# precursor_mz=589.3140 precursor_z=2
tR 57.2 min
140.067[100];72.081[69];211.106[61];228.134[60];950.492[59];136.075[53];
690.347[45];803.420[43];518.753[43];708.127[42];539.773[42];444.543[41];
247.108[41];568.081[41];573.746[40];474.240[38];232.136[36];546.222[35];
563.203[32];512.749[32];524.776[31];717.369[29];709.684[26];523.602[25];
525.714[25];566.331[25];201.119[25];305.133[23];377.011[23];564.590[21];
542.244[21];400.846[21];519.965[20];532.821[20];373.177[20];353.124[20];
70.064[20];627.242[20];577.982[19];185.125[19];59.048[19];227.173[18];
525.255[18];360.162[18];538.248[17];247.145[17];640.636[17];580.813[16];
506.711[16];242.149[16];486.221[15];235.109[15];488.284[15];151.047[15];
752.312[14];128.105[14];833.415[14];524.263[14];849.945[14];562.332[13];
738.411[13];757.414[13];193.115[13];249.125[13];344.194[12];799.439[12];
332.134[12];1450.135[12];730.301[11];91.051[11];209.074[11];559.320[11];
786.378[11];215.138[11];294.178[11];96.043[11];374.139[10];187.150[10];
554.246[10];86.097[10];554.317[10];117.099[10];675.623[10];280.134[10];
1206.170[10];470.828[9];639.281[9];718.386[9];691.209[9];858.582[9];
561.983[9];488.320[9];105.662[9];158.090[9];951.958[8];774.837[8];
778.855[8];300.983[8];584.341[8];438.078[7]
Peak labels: 72.081 (V immonium), 86.097 (L/I immonium), 158.090 (y1-NH3), 211.106 (b2-NH3), 228.134 (b2), 232.136 (y2), 488.284 (b4), 539.773 (y9++), 690.347 (y6), 718.386 (b6), 799.439 (b7-H2O), 803.420 (y7), 950.492 (y8)
Best match: VQFLTEVEGR (confidence 99%)
Mods: none | Calculated mass: 1176.6139 Da | Explained intensity: 22% | Cleavages seen: 6 of 9 | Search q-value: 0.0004 | Residues the ladder does not order: T5-E6, V7-E8, G9-R10

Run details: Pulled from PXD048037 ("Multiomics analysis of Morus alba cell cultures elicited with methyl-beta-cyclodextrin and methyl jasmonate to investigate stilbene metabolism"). Sample organism: Morus alba. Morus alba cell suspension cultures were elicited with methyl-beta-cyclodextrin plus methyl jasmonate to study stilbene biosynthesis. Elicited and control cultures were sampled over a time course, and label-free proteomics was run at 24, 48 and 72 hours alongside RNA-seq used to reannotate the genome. Experimental condition: material: suspension culture cells; extract: total protein, phenol extraction, tryptic digest. Digestion enzyme: trypsin. Acquisition details: instrument 6550 iFunnel Q-TOF LC/MS, fragmentation CID.